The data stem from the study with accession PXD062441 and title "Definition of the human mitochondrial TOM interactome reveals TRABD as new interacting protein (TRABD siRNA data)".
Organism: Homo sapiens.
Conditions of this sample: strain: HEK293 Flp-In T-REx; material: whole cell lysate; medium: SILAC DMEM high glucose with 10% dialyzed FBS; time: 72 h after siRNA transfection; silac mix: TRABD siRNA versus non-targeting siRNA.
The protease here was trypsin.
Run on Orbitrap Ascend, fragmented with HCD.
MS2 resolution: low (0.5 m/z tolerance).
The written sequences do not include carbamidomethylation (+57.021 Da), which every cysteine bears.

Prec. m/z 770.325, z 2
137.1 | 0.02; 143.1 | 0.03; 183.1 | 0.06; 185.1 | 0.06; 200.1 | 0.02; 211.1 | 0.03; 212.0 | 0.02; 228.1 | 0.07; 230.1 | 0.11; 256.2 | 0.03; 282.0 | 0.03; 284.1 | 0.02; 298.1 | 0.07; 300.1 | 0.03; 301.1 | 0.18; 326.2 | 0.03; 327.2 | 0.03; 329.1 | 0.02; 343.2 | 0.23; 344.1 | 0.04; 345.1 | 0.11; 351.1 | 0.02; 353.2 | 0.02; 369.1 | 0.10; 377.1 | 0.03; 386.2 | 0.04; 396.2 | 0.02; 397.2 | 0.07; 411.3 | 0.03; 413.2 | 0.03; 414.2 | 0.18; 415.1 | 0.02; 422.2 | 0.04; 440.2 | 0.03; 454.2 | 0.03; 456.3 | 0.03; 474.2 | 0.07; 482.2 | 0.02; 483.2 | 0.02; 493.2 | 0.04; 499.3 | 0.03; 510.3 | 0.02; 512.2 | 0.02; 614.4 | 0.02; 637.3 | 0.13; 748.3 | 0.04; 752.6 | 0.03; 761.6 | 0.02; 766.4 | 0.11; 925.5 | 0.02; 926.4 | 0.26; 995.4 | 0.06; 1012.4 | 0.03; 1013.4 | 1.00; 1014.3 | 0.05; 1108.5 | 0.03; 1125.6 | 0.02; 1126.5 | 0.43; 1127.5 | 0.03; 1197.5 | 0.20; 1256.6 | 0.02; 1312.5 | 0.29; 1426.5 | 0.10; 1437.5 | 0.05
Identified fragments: [(185.1, "y1 +R[Label:13C(6)15N(4)]"), (345.1, "y2 +C"), (474.2, "y3 +E"), (637.3, "y4 +Y"), (766.4, "y5 +E"), (926.4, "y6 +C"), (1013.4, "y7 +S"), (1126.5, "y8 +L"), (1197.5, "y9 +A"), (1312.5, "y10 +D"), (1426.5, "y11 +N"), (228.1, "b2 +IN"), (343.2, "b3 +D"), (414.2, "b4 +A"), (614.4, "b6 +LS"), (456.3, "y3-H2O"), (748.3, "y5-H2O"), (995.4, "y7-H2O"), (1108.5, "y8-H2O"), (211.1, "b2-NH3"), (326.2, "b3-NH3"), (396.2, "b4-H2O"), (397.2, "b4-NH3"), (510.3, "b5-NH3"), (200.1, "a2"), (386.2, "a4"), (499.3, "a5"), (415.1, "b4+i"), (1014.3, "y7+i"), (1127.5, "y8+i")]
Possible sequences: {"INDALSCEYECR[Label:13C(6)15N(4)]": "99%"}
Modified residues: a heavy SILAC label on R12
Calculated mass: 1538.6369 Da
Matched intensity: 74%
Bonds covered: 11 of 11
Measured neutral mass: 1538.635 Da
Residues the ladder does not order: none